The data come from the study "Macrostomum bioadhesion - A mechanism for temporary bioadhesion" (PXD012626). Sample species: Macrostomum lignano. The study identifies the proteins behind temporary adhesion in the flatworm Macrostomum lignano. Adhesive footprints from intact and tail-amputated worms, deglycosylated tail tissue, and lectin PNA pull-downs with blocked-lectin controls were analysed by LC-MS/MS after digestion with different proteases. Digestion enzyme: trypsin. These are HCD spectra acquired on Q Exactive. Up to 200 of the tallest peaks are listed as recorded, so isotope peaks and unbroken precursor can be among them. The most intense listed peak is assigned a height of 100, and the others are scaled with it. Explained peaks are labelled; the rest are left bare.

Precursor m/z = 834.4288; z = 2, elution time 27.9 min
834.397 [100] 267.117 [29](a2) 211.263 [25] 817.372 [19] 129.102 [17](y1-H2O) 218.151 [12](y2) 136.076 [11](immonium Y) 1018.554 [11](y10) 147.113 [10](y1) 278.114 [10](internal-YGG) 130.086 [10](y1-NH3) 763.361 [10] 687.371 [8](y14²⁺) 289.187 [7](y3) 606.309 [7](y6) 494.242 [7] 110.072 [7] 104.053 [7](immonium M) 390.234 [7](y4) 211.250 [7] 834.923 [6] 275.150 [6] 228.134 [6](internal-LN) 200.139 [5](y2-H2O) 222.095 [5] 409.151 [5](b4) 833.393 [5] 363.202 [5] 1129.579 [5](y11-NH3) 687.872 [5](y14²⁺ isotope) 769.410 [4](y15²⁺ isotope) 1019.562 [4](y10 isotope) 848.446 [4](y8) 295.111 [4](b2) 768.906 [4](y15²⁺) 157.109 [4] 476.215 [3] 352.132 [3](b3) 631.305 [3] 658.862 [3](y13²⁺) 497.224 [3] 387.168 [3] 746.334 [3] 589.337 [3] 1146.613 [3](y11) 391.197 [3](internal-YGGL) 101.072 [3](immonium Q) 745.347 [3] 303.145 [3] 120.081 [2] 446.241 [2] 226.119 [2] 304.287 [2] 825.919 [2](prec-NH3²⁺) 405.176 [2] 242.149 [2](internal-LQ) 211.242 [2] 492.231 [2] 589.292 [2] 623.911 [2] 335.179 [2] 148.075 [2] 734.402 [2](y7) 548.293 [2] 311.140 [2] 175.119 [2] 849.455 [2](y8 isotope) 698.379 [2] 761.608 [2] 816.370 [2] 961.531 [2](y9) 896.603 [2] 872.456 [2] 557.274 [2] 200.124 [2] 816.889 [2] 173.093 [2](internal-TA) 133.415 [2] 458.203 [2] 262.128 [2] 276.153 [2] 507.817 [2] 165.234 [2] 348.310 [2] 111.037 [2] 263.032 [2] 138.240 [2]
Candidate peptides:
- MYGGLQGLNKSETAAK: probable, 90%
Elemental formula: C71H118N20O24S; Theoretical neutral mass: 1666.8349 Da; Bond coverage: 14 of 15; Measured neutral mass: 1666.843 Da; Stretches of unproven order: S11-E12